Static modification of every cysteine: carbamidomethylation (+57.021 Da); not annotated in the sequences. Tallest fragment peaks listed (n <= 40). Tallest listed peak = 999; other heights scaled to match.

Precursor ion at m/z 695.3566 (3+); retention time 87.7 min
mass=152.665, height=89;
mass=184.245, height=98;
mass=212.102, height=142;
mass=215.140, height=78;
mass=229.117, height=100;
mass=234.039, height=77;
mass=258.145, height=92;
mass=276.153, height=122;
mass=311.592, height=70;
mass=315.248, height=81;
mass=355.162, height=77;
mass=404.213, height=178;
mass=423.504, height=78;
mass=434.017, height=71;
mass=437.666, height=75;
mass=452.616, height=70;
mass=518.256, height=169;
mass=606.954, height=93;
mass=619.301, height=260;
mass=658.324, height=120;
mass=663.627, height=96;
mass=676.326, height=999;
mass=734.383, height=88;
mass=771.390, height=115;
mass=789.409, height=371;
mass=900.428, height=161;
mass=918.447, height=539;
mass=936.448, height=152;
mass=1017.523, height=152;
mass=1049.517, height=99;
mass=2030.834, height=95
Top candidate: ATGLEFFSTLVELGTNGAEK
Probability: 0.90
Close rivals: none
Mods: none | Precursor error: +0.3 ppm | Explained intensity: 77% | Cleavages seen: 8 of 19 | Protein match: malate dehydrogenase (ASPBRDRAFT_67945, A0A1L9UC22) | Position in protein: 271-290 | Species: Aspergillus brasiliensis | Order taken from the database: A1-F6, F7-L10, G14-T15, G17-A18, E19-K20
Assignments:
y7: 676.33
y9: 918.45
y8: 789.41
b6: 619.30
y4: 404.21
y5: 518.26
y9-H2O: 900.43
y10: 1017.52
b9-H2O: 936.45
b3-H2O: 212.10
y2: 276.15
y7-H2O: 658.32
y8-H2O: 771.39
int. VE: 229.12
b10-H2O: 1049.52
y2-H2O: 258.15
int. TL: 215.14

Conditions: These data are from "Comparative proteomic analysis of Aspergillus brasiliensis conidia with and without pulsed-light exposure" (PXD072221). The specimen is from Aspergillus brasiliensis CBS 101740. Experimental condition: strain: CBS 101740; material: conidia; treatment: pulsed light; dose: 1.24 J/cm2. Digestion was done with trypsin. The instrument used was Q Exactive HF.